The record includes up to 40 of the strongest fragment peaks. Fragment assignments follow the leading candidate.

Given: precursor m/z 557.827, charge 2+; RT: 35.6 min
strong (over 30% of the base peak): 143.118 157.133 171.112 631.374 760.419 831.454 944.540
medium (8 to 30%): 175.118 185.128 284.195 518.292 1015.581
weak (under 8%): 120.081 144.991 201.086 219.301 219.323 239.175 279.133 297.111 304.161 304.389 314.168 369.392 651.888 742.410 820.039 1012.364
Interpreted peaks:
* 831.45 = y7+
* 171.11 = b2+
* 760.42 = y6+
* 143.12 = a2+
* 944.54 = y8+
* 631.37 = y5+
* 157.13 = int(AI-CO)
* 518.29 = y4+
* 185.13 = int(AI)
* 175.12 = y1+
* 284.20 = b3+
* 1015.58 = y9+
* 314.17 = int(IAE)
* 742.41 = y6-H2O+
* 201.09 = int(AE)
* 304.16 = y2+
Proposed sequence: VAIAELTLER, probability 0.99
Modified residues: none; Molecular formula: C49H87N13O16; Share of listed intensity explained: 91%; Cleavages seen: 8 of 9; Order taken from the database: T7-L8

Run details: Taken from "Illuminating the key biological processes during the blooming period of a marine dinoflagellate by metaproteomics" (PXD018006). The biological source of the sample is Prorocentrum donghaiense. The sample was digested using trypsin. Data were collected with HCD fragmentation on Q Exactive HF.